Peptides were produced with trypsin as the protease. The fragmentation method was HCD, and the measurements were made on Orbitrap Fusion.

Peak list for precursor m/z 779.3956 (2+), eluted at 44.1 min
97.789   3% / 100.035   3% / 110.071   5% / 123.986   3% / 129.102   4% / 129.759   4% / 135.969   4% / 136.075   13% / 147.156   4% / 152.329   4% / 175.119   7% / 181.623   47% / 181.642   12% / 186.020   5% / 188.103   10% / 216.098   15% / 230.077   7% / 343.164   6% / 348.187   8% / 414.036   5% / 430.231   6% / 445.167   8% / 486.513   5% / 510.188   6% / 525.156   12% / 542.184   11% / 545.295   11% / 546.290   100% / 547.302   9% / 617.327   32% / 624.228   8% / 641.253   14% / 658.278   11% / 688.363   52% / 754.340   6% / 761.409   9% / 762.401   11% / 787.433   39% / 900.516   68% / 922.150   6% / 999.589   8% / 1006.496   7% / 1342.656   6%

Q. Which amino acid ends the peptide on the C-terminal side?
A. That is lysine (K).

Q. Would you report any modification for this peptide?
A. No.

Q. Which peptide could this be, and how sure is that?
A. NTNDNVLVAAPTGSGK [99%]

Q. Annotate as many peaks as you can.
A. 129.102 -> y1-H2O, 188.103 -> a2, 216.098 -> b2, 230.077 -> internal ND, 343.164 -> internal PTGS, 348.187 -> y4, 445.167 -> b4, 542.184 -> b5-NH3, 546.290 -> y6, 617.327 -> y7, 641.253 -> b6-NH3, 658.278 -> b6, 688.363 -> y8, 754.340 -> b7-NH3, 787.433 -> y9, 900.516 -> y10, 999.589 -> y11